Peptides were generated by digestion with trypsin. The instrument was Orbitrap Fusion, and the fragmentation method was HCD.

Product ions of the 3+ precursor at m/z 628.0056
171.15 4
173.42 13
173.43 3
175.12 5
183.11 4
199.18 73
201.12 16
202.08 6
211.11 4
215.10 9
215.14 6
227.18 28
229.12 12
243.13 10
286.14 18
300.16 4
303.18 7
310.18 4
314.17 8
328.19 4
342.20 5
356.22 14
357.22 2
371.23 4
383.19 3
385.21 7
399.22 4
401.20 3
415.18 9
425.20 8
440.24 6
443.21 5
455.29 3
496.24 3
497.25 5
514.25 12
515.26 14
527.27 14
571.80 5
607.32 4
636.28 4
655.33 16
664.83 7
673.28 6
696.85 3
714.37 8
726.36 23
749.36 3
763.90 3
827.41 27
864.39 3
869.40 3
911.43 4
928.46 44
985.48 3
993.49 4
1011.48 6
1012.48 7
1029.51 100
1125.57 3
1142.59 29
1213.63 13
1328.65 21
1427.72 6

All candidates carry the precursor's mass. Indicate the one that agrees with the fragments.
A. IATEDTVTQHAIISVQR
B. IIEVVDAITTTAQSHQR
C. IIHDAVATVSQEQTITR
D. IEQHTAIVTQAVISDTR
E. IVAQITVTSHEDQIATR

Selected: B, IIEVVDAITTTAQSHQR. Matched b and y ions by option: 2 for A, 22 for B, 3 for C, 2 for D and 1 for E.

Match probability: 0.99
Annotated peaks: 175.12: y_1; 303.18: y_2; 440.24: y_3; 527.27: y_4; 655.33: y_5; 726.36: y_6; 827.41: y_7; 928.46: y_8; 1029.51: y_9; 515.26: y_9++; 1142.59: y_10; 571.80: y_10++; 1213.63: y_11; 607.32: y_11++; 1328.65: y_12; 664.83: y_12++; 1427.72: y_13; 714.37: y_13++; 763.90: y_14++; 227.18: b_2; 356.22: b_3; 455.29: b_4; 911.43: y_8-NH3; 1012.48: y_9-NH3; 1125.57: y_10-NH3; 199.18: a_2; 201.12: internal EV-CO; 211.11: internal EV-H2O; 215.10: internal VD; 215.14: internal IT; 229.12: internal EV; 243.13: internal IE; 286.14: internal VDA; 300.16: internal DAI; 310.18: internal EVV-H2O; 314.17: internal VVD; 328.19: internal EVV; 342.20: internal IEV; 385.21: internal VVDA; 399.22: internal VDAI; 401.20: internal DAIT; 443.21: internal EVVD